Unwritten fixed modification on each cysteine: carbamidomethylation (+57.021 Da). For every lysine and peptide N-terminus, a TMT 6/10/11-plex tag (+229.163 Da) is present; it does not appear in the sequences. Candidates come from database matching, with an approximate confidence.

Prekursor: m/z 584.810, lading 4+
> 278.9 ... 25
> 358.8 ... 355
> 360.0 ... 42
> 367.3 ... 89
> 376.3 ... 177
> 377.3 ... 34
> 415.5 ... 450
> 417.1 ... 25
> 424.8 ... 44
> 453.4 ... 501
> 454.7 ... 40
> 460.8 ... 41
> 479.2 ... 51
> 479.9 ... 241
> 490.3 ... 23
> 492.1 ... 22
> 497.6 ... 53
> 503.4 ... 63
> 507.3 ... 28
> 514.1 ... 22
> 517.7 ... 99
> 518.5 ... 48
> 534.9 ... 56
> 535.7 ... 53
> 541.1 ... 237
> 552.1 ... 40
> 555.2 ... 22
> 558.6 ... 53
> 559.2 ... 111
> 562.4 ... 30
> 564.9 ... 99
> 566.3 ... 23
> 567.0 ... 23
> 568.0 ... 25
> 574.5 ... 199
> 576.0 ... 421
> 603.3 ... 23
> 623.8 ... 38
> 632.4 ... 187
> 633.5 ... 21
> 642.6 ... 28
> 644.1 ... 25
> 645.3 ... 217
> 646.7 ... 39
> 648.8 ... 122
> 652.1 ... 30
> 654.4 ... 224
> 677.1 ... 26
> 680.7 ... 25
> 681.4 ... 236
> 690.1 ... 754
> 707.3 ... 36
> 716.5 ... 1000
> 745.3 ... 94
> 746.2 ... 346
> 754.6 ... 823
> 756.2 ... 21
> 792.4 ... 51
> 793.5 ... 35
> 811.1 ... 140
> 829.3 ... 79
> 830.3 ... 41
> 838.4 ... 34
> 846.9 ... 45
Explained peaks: {"376.3": "y1", "367.3": "y2++", "453.4": "y4++", "632.4": "y7++", "690.1": "y8++", "754.6": "y9++", "811.1": "y10++", "541.1": "y10+++", "564.9": "y11+++", "503.4": "b3", "574.5": "b4", "645.3": "b5", "415.5": "b7++", "479.9": "b8++", "716.5": "b12++ or b6", "745.3": "b13++ or y9-H2O++", "377.3": "y1 iso1"}
Best hit: GDTAAALEDDNEGDKK
Assignment confidence: 0.99
Modifications: only the fixed ones
Elemental formula: C89[13C]12H165N22[15N]3O37
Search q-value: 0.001
From protein: Eukaryotic translation initiation factor 5B (Eif5b, Q05D44)
Position in protein: 298-313

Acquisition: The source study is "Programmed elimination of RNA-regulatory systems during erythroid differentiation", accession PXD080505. The study's record names Homo sapiens and Mus musculus. The sample: material: sorted blood reticulocytes; method: TMT multiplexed, SPS-MS3 with FAIMS; fraction: BPRP fraction 05. For digestion, trypsin was used. Acquired with CID fragmentation. MS2 resolution: low (0.5 m/z tolerance).